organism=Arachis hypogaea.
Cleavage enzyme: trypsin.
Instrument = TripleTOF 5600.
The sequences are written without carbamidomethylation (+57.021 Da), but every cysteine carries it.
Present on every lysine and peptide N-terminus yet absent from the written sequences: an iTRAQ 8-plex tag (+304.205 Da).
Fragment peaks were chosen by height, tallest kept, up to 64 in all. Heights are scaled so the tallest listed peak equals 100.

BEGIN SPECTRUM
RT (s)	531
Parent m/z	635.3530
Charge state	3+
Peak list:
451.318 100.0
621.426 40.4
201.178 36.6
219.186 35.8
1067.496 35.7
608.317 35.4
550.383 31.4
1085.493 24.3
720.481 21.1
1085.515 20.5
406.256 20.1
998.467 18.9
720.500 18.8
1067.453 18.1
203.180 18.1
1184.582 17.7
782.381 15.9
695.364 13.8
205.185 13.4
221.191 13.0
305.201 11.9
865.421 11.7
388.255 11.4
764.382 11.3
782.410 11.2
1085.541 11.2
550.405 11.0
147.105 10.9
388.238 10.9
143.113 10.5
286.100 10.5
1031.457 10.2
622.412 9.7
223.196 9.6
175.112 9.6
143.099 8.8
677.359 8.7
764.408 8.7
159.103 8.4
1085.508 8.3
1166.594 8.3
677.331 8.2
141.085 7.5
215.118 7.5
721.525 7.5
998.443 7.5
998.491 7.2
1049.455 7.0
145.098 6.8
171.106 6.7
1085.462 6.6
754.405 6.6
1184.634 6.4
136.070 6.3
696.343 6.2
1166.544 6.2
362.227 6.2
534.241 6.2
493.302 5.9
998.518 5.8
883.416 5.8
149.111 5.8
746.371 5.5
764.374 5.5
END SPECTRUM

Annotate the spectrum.
- 406.256: b1
- 451.318: y1
- 493.302: b2
- 550.383: y2
- 608.317: b3
- 621.426: y3
- 677.331: b4-H2O
- 695.364: b4
- 720.500: y4
- 764.374: b5-H2O
- 782.381: b5
- 865.421: b6-H2O
- 883.416: b6
- 998.467: b7
- 1067.496: b8-H2O
- 1085.493: b8
- 1166.544: b9-H2O
- 1184.582: b9

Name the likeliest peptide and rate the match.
{"TSDSSTDSVVAVK": "very high"}

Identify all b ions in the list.
b1, b2, b3, b4, b5, b6, b7, b8 and b9.

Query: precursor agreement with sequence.
Error +0.6 ppm vs. calculated m/z 635.3526.

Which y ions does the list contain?
y1, y2, y3 and y4.